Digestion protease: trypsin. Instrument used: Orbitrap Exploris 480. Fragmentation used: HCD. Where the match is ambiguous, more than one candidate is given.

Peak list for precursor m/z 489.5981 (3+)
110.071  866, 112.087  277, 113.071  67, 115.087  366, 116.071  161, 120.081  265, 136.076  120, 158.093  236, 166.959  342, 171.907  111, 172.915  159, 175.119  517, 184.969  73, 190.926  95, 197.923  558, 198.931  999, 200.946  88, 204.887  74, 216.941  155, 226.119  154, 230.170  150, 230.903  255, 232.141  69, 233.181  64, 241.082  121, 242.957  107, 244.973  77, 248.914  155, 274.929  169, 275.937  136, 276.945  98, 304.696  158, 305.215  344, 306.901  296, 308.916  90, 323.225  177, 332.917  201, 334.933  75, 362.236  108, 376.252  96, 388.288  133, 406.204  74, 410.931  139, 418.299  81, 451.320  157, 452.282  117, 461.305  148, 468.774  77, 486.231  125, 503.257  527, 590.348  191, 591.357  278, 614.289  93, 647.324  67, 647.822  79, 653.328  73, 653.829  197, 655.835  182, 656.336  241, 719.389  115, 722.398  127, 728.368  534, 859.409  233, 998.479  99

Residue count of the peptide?
Residues: 10.

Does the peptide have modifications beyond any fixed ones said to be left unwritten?
Affirmative: a TMTpro tag on the N-terminus.

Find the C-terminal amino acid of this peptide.
The residue is arginine (R).

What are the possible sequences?
(tmtpro)-FRMPQPSSGR (confidence 99%)

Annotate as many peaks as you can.
728.368 = y7, 503.257 = y5, 175.119 = y1, 305.215 = whole tag, 591.357 = b2-NH3, 112.087 = imm. R-NH3, 120.081 = imm. F, 158.093 = y1-NH3, 859.409 = y8, 304.696 = b2²⁺, 722.398 = b3-NH3, 486.231 = y5-NH3, 452.282 = b1, 998.479 = y9-NH3, 614.289 = y6-NH3, 406.204 = y4, 232.141 = y2

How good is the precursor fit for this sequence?
The calculated m/z comes out at 489.6001, for an error of -4.1 ppm.

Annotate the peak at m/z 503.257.
The peak at m/z 503.257 comes from y5, that is, the last 5 residues (PSSGR), charge 1+.

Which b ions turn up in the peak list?
b1 and b2.